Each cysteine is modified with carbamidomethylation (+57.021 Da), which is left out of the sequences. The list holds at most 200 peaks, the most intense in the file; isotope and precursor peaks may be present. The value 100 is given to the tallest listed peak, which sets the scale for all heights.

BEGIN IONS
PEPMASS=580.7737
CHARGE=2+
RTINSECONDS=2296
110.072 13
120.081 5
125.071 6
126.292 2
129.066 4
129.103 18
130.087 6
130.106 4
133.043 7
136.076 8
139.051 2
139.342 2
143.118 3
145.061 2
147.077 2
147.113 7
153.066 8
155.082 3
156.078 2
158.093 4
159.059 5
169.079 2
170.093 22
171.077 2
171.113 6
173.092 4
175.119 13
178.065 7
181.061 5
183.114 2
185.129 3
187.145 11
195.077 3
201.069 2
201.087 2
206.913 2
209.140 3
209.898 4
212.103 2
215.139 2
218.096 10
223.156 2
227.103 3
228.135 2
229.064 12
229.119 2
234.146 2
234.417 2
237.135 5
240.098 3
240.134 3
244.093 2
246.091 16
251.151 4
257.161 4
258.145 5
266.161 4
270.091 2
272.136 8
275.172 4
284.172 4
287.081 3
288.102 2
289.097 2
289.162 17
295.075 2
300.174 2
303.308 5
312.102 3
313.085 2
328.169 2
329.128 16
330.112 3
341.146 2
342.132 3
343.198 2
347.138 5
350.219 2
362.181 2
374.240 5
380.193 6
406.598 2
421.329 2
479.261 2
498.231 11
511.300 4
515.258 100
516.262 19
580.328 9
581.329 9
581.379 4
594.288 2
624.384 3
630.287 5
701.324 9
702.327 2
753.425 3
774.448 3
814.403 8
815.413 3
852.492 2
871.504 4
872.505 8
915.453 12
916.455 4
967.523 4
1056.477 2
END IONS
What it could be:
  NMTLADPENR [0.99]
Modified residues: none
Chemical formula: C46H77N15O18S
Calculated monoisotopic mass: 1159.5292 Da
Explained intensity: 49%
Bond coverage: 7 of 9
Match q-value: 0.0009
Protein match: Beta-1-syntrophin (Sntb1, Q99L88)
Neutral mass: 1159.533 Da
Peak assignments: 158.093 y1-NH3, 175.119 y1, 185.129 LA internal, 187.145 TL-CO internal, 215.139 TL internal, 218.096 a2, 227.103 PE internal, 229.064 b2-NH3, 244.093 EN internal, 246.091 b2, 272.136 y2-NH3, 289.162 y2, 329.128 b3-H2O, 330.112 b3-NH3, 341.146 PEN internal, 342.132 DPE internal, 347.138 b3, 498.231 y4-NH3, 515.258 y4, 516.262 y4 isotope, 630.287 y5, 701.324 y6, 702.327 y6 isotope, 814.403 y7, 815.413 y7 isotope, 915.453 y8, 916.455 y8 isotope
Further peaks fit a co-eluting peptide: IGSCTQQDVELHVQK (3+, m/z 581.29): 147.113 y1, 171.113 b2, 258.145 b3, 275.172 y2, 374.240 y3, 511.300 y4, 624.384 y5, 753.425 y6, 852.492 y7, 967.523 y8

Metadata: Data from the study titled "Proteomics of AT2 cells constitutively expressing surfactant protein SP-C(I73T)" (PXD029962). This one is from Mus musculus. Recorded for this sample: strain: C57BL/6J; material: isolated lung alveolar type 2 cells; genotype: wild type (WT/CreERT). Enzyme: trypsin. These are HCD spectra acquired on Q Exactive HF.